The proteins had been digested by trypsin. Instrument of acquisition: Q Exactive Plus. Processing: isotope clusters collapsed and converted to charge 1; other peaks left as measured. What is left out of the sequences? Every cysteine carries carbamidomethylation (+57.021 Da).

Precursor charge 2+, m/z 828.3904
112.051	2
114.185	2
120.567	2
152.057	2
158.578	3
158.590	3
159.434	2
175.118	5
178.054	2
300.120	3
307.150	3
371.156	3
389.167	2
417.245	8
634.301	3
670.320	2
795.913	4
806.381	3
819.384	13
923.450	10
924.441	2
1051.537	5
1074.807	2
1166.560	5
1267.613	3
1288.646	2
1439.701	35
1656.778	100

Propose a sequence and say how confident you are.
TDTATDKDYLDIER
Estimated probability: 0.99
Next best: nothing close

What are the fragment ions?
175.12 y1+; 300.12 b3-H2O+; 371.16 b4-H2O+; 389.17 b4+; 417.25 y3+; 634.30 y10++; 819.38 precursor-H2O++; 923.45 y7+; 1051.54 y8+; 1166.56 y9+; 1267.61 y10+; 1439.70 y12+